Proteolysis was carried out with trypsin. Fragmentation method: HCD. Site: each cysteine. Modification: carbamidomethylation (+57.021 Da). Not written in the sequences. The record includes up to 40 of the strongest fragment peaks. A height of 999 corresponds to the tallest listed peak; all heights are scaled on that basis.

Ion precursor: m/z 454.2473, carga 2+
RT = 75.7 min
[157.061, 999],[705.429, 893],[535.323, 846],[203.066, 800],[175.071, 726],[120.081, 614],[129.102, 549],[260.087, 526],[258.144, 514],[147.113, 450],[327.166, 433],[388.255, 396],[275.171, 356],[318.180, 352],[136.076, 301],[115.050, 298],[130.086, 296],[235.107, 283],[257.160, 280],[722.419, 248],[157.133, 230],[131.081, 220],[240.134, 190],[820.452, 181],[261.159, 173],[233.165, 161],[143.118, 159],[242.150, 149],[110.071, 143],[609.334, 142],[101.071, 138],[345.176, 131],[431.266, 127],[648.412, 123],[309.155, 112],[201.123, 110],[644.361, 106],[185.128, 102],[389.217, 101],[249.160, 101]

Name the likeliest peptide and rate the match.
SDGLFLQK
Estimated confidence: almost certain, 99%
Competing matches: none in contention

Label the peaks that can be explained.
{"y(6)": 705.429, "y(4)": 535.323, "b(2)": 203.066, "a(2)": 175.071, "F immonium": 120.081, "y(1)-H2O": 129.102, "b(3)": 260.087, "y(2)-NH3": 258.144, "y(1)": 147.113, "y(3)": 388.255, "y(2)": 275.171, "int(GLF)": 318.180, "y(1)-NH3": 130.086, "y(2)-H2O": 257.160, "y(7)": 820.452, "int(LF)": 261.159, "int(LF-CO)": 233.165, "int(LQ)": 242.150, "Q immonium": 101.071, "int(GLFL)": 431.266, "y(5)": 648.412, "int(FLQ)": 389.217}

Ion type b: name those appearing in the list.
b2 and b3.

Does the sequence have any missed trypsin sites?
There are none.